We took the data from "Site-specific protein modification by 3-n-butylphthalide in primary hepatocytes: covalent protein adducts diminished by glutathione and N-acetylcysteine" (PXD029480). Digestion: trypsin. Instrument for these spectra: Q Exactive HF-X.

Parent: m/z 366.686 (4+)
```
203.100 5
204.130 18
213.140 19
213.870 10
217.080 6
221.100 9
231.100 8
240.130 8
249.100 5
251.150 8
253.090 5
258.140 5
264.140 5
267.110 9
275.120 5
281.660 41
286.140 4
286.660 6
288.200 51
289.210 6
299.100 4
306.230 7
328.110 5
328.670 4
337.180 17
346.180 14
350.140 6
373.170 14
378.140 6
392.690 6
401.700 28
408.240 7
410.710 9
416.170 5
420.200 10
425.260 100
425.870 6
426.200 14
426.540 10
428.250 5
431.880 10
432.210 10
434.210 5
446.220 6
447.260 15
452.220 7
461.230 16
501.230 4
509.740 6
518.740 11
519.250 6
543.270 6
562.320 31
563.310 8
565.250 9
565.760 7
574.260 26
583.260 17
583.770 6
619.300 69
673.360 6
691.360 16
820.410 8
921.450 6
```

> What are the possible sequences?
#1 GIKEDTEEHHLR (prob. 0.99)

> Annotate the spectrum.
217.080 internal DT; 251.150 internal HL; 267.110 internal EH; 281.660 y4 2+; 288.200 y2; 337.180 y5-H2O 2+; 346.180 y5 2+; 373.170 internal KED; 401.700 y6-H2O 2+; 408.240 y3-NH3; 410.710 y6 2+; 425.260 y3; 428.250 b4; 431.880 y10 3+; 452.220 y7-H2O 2+; 461.230 y7 2+; 509.740 y8-H2O 2+; 518.740 y8 2+; 543.270 b5; 562.320 y4; 574.260 y9-H2O 2+; 583.260 y9 2+; 673.360 y5-H2O; 691.360 y5; 820.410 y6; 921.450 y7